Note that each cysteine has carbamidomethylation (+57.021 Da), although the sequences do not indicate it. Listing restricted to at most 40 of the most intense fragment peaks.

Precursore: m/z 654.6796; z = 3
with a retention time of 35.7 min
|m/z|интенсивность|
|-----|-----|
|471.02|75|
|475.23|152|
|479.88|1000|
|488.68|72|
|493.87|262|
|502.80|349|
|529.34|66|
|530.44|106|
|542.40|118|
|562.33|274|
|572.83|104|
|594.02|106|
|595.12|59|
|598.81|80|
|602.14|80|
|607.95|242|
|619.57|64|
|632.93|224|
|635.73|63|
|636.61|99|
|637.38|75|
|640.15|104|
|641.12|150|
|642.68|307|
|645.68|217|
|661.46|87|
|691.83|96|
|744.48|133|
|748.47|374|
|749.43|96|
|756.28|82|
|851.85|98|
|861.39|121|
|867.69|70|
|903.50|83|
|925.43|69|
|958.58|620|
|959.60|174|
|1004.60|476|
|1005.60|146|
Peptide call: IDGRAGGEFTPLSVSGASLK, very strong, 99%
Chemical formula: C85H140N24O29 | Monoisotopic mass: 1961.0218 Da | Precursor error: -2.5 ppm | Explained intensity: 75% | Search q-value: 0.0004 | Source protein: 3-phosphoshikimate 1-carboxyvinyltransferase (aroA, P20691) | Position in protein: 135-154 | Precursor neutral mass: 1961.017 Da
Matched peaks: 471.02 (y10-H2O++) | 475.23 (y5) | 479.88 (y10++) | 493.87 (b10-H2O++) | 502.80 (b10++) | 530.44 (y11++) | 542.40 (b11-H2O++ or a6) | 562.33 (y6) | 598.81 (b12-H2O++) | 607.95 (b12++) | 661.46 (y7) | 691.83 (b14-H2O++) | 744.48 (b15++) | 748.47 (y8) | 749.43 (y8 isotope) | 756.28 (b8) | 851.85 (b18++) | 861.39 (y9) | 867.69 (y18++) | 903.50 (b9) | 925.43 (y19++) | 958.58 (y10) | 959.60 (y10 isotope) | 1004.60 (b10) | 1005.60 (b10 isotope)

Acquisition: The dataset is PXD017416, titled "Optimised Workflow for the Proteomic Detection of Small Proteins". Origin (species): Bacillus subtilis subsp. subtilis str. 168. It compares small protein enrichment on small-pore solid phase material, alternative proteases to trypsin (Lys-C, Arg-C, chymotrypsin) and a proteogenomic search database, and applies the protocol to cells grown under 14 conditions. Sample details: strain: 168 trp+; material: cells (intracellular proteins); extract: Lys-C digest; method: LTQ Orbitrap Elite, CID. Proteolytic enzyme: trypsin. Spectra were acquired by CID fragmentation. Low-resolution MS/MS; allow 0.5 m/z on fragment masses.